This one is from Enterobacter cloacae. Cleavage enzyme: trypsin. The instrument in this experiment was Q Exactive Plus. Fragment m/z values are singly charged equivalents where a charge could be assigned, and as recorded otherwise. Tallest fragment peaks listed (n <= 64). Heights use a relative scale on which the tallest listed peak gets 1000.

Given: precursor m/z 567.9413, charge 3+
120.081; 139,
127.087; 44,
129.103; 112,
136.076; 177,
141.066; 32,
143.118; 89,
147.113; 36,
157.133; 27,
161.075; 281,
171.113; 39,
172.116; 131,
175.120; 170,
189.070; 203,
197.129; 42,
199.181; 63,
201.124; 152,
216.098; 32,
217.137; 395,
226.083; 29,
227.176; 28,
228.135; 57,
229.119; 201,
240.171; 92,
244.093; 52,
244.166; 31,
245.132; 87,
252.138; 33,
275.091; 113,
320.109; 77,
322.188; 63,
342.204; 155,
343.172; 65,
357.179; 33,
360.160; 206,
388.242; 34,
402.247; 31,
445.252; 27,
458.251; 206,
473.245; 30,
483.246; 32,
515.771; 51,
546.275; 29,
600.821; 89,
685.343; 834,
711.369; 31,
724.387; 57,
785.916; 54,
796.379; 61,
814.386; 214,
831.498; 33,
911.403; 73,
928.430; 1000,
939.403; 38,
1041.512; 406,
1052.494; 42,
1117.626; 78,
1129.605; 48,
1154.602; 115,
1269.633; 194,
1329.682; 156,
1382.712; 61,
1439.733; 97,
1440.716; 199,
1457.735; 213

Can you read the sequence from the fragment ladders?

Neutral precursor mass: 1700.802 Da, from m/z 567.9413 at charge 3+.

Series: y; read from: C-terminus; start: water plus a proton (19.018):
y1 175.120: +156.102 = R
y2 322.188: +147.068 = F
y ion 685.343: +363.155 = an unassigned stretch
y ion 814.386: +129.043 = E
y ion 928.430: +114.044 = N
y ion 1041.512: +113.082 = L/I
y ion 1154.602: +113.090 = L/I
y ion 1269.633: +115.031 = D
y ion 1382.712: +113.079 = L/I
How far from the last y ion to MH+? 319.10 = an unassigned stretch

The b ions, taken from the N-terminus, build up from a proton (1.007):
b2 189.070: +188.063 = tentatively G + M, or S + T, order unknown
b3 320.109: +131.039 = M

Reading, N- to C-terminus: (188.063 Da)MLDLLNE(363.155 Da)FR (unresolved stretches are given as masses). Leu and Ile weigh the same, so both are written L.

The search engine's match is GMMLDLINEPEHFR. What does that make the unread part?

GM accounts for the 188.063 gap (calc. 188.062).
PEH accounts for the 363.155 gap (calc. 363.154).
Calculated mass 1700.801 Da; observed 1700.802 Da.

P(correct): 99%
Ions assigned: y1 175.12; y2 322.19; y5 685.34; y5(2+) 343.17; y6 814.39; y7 928.43; y8 1041.51; y9 1154.60; y10 1269.63; y11 1382.71; b2 189.07; b3 320.11; y6-18 796.38; y7-17 911.40; a2 161.08; int(LI-28) 199.18; int(LD-28) 201.12; int(NE-28) 216.10; int(ML-28) 217.14; int(NE-18) 226.08; int(LI) 227.18; int(IN) 228.14; int(LD) 229.12; int(NE) 244.09; int(ML) 245.13; int(LDL) 342.20; int(INE) 357.18; int(MLD) 360.16; int(MLDL) 473.25; Imm-F 120.08